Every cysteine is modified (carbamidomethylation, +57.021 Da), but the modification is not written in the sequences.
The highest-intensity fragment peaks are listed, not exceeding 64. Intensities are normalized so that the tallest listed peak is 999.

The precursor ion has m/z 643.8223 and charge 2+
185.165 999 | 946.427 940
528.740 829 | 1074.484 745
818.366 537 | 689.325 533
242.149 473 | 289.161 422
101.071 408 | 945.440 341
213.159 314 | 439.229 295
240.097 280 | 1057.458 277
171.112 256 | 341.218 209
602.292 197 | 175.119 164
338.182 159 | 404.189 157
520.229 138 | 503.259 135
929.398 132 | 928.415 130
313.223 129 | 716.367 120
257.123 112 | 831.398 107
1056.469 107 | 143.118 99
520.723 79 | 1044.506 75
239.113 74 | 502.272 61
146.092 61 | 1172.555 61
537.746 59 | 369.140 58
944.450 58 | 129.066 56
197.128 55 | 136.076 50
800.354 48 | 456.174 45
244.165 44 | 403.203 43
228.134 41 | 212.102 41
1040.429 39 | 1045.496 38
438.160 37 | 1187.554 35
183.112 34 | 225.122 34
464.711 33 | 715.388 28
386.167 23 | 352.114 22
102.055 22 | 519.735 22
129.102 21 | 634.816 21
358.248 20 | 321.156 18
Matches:
1) VIQQESYTYR, very strong
Mods: none; Formula: C57H87N15O19; Calculated monoisotopic mass: 1285.6303 Da; Precursor mass error: -0.2 ppm; Cleavages seen: 8 of 9; Stretches of unproven order: V1-I2
Assignments: [(185.165, "a2"), (946.427, "y7"), (528.740, "y8-H2O++"), (1074.484, "y8"), (818.366, "y6"), (689.325, "y5"), (242.149, "int IQ"), (101.071, "Q immonium"), (213.159, "b2"), (439.229, "y3"), (1057.458, "y8-NH3"), (341.218, "b3"), (602.292, "y4"), (175.119, "y1"), (338.182, "y2"), (929.398, "y7-NH3"), (928.415, "y7-H2O"), (313.223, "a3"), (257.123, "int QQ"), (1056.469, "y8-H2O"), (537.746, "y8++"), (136.076, "Y immonium"), (800.354, "y6-H2O"), (464.711, "y7-H2O++"), (386.167, "int QQE"), (102.055, "E immonium"), (634.816, "parent-H2O++"), (321.156, "y2-NH3")]

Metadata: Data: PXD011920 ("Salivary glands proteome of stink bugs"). Salivary glands of four mature females per species dissected, sonicated in extraction buffer, centrifuged; reduced, alkylated, 2D Clean-Up Kit, in-solution trypsin digestion; nanoLC-ESI Q Exactive Plus, positive mode. Sample details: material: salivary glands (mature females); extract: soluble protein, trypsin digest. The peptides result from digestion with trypsin. Measured on Q Exactive Plus.